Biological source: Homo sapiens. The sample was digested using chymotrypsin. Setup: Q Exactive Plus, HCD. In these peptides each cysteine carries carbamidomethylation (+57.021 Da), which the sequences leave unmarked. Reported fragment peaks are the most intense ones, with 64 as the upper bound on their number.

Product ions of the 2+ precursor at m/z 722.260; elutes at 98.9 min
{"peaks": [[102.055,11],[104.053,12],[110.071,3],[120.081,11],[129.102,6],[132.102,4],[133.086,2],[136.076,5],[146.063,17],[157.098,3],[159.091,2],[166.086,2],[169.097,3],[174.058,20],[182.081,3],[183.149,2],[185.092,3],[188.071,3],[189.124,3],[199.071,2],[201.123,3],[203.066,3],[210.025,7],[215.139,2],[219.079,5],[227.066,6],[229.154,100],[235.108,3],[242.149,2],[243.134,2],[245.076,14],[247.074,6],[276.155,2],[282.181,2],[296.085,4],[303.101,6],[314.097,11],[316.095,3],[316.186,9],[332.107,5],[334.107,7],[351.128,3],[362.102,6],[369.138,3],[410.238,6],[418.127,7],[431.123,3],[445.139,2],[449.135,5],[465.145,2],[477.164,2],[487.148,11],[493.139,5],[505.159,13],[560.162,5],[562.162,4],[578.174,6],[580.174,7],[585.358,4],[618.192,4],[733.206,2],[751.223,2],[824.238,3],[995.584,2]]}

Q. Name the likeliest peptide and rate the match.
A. [Acetyl]-MEDSMDMDMSPL (confidence 99%)

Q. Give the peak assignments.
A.
immonium E 102.055
immonium M 104.053
y(1) 132.102
a(1) 146.063
SP-28 internal 157.098
b(1) 174.058
SP internal 185.092
DS internal 203.066
SM internal 219.079
ED-18 internal 227.066
y(2) 229.154
ED internal 245.076
MD internal 247.074
b(2) 303.101
EDS-18 internal 314.097
DSM-18 internal 316.095
y(3) 316.186
EDS internal 332.107
DSM internal 334.107
DMD internal 362.102
b(3) 418.127
DSMD internal 449.135
SMDM internal 465.145
a(4) 477.164
b(4)-18 487.148
MDMD internal 493.139
b(4) 505.159
b(5)-18 618.192
b(6) 751.223